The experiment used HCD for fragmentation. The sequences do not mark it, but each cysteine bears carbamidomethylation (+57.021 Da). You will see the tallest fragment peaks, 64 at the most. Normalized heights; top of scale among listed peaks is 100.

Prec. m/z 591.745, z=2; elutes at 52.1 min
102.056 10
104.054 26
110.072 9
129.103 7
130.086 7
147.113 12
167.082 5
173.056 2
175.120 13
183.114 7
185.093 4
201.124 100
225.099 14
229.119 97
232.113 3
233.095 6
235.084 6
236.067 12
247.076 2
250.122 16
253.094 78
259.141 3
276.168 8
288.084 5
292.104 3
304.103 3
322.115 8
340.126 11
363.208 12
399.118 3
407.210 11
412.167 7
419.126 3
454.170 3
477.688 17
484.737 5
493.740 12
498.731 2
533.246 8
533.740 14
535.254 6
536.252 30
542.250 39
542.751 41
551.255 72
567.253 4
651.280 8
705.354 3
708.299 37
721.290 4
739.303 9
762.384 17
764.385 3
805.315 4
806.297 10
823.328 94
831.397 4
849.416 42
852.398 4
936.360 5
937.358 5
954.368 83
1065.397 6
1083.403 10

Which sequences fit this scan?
{"VEMDGDEMTR": 0.99}

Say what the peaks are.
{"E immonium": 102.056, "M immonium": 104.054, "DG internal": 173.056, "y1+": 175.120, "a2+": 201.124, "b2+": 229.119, "MT internal": 233.095, "MD internal": 247.076, "y2-NH3+": 259.141, "y2+": 276.168, "DGD internal": 288.084, "y3+": 407.210, "y7++": 412.167, "MDGD internal": 419.126, "y8++": 477.688, "y4+": 536.252, "y5+": 651.280, "y6+": 708.299, "y7-H2O+": 805.315, "y7-NH3+": 806.297, "y7+": 823.328, "y8-H2O+": 936.360, "y8-H2O+ M+1": 937.358, "y8+": 954.368, "y9-H2O+": 1065.397, "y9+": 1083.403}

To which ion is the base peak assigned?
Ion: a2+. m/z: 201.124. Corresponds to the first 2 residues (VE), charge 1+, minus CO.